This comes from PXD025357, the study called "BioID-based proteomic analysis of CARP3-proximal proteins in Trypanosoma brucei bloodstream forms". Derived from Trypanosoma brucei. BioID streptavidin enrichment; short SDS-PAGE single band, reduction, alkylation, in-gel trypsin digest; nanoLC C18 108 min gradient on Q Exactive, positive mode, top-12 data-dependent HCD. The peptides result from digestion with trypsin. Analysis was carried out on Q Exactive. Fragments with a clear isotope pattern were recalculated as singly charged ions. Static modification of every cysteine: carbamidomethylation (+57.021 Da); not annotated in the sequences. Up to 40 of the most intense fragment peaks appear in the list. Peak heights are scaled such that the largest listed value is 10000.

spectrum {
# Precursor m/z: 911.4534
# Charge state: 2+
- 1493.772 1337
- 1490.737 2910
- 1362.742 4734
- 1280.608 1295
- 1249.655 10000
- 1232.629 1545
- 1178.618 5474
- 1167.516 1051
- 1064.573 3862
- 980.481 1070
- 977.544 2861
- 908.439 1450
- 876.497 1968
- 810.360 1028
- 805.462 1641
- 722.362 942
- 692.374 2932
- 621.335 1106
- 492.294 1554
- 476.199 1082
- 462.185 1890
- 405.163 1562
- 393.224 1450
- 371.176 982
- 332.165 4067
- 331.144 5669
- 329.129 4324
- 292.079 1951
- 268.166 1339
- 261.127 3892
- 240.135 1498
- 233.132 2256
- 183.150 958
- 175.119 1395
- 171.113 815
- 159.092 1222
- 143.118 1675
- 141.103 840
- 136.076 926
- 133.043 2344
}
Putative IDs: not identified
Observed mass: 1820.892 Da